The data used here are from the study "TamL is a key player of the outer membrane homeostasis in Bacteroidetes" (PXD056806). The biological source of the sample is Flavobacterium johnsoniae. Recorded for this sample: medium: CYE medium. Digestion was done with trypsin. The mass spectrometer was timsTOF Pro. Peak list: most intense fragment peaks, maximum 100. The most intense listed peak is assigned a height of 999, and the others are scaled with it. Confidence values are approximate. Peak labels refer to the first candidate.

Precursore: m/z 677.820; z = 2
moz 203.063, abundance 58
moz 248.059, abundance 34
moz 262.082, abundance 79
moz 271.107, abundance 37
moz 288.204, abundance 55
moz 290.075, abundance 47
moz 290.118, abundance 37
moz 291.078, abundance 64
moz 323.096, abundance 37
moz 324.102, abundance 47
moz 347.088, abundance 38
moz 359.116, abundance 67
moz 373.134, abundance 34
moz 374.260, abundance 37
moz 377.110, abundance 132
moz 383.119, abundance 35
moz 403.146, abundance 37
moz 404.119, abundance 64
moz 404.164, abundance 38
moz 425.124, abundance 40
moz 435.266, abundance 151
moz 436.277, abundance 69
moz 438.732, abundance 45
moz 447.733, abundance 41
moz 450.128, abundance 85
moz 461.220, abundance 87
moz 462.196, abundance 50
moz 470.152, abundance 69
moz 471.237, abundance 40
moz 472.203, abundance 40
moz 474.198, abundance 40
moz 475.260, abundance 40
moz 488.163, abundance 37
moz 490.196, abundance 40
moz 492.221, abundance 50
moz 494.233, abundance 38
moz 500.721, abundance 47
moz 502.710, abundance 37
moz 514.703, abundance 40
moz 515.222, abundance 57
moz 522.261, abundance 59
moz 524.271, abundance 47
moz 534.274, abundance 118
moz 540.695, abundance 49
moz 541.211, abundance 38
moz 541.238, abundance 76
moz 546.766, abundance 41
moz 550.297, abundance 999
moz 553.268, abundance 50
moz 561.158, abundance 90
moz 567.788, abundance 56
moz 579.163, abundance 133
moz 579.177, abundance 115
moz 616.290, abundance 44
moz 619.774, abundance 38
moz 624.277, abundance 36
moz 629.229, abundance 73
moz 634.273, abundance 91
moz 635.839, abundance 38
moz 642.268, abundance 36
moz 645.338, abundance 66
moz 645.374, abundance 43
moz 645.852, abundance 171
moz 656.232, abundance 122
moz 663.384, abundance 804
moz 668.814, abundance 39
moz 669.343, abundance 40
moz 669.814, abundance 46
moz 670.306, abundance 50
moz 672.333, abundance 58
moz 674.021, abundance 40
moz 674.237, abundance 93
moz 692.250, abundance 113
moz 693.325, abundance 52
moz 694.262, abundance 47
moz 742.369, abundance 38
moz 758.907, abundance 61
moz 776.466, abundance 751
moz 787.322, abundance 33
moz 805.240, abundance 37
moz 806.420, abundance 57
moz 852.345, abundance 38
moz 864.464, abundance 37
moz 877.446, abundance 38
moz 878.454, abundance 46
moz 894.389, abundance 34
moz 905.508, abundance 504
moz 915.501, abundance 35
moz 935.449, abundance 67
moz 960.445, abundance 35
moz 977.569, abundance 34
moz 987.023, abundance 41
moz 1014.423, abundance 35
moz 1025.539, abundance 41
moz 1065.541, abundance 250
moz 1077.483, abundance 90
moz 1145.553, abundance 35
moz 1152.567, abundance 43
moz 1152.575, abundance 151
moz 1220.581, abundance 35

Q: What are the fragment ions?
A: 550.297 -> y4; 663.384 -> y5; 776.466 -> y6; 905.508 -> y7; 1065.541 -> y8; 1152.575 -> y9; 435.266 -> y3; 377.110 -> internal SC[Carbamidomethyl]E; 579.177 -> b5; 692.250 -> b6; 674.237 -> b6-H2O; 561.158 -> b5-H2O; 450.128 -> b4; 203.063 -> b2; 567.788 -> y9-H2O(2+); 288.204 -> y2; 524.271 -> y8-H2O(2+); 645.374 -> y5-H2O; 490.196 -> internal SC[Carbamidomethyl]EL; 668.814 -> precursor-H2O(2+); 787.322 -> b7-H2O

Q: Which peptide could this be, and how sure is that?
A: DSSC[Carbamidomethyl]ELIDFLR
Conf.: very high, 99%

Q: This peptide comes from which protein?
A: L-glutamate gamma-semialdehyde dehydrogenase (SAMN05444388_101152, A0A1M5FX64), residues 140 to 150.

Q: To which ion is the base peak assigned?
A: m/z: 550.297 | Ion: y4 | Description: the last 4 residues (DFLR), charge 1+

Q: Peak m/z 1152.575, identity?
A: Peak m/z 1152.575 -> y9: the last 9 residues (SCELIDFLR), charge 1+.